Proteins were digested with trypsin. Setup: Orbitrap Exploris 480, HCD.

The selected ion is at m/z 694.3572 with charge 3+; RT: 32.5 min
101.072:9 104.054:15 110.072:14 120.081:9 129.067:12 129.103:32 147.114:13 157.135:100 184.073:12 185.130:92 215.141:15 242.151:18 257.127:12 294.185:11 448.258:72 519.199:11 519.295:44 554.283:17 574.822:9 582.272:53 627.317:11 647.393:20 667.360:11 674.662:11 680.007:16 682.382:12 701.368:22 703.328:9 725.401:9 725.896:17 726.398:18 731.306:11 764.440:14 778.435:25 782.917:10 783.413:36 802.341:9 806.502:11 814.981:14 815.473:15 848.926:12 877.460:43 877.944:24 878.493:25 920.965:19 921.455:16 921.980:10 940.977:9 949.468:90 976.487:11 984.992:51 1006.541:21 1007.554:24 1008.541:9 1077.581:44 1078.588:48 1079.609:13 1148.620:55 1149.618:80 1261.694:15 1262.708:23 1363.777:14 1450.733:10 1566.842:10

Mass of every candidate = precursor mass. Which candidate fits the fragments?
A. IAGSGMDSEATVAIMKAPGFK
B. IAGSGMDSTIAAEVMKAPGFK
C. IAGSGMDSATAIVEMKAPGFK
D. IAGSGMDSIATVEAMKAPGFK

Answer: B (IAGSGMDSTIAAEVMKAPGFK). Compare the matched b and y ions: 10 for A, 15 for B, 11 for C and 11 for D.

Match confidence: 99%
Fragment ions: 157.135: a2; 185.130: b2; 448.258: y4; 1148.620: y11; 1078.588: y10 M+1; 1077.581: y10; 519.295: y5; 129.103: y1-H2O; 778.435: y7; 1006.541: y9; 647.393: y6; 242.151: b3; 104.054: immonium M; 1261.694: y12; 147.114: y1; 294.185: y2; 782.917: y15^2+; 802.341: b9-H2O; 725.401: y14^2+; 120.081: immonium F; 574.822: y11^2+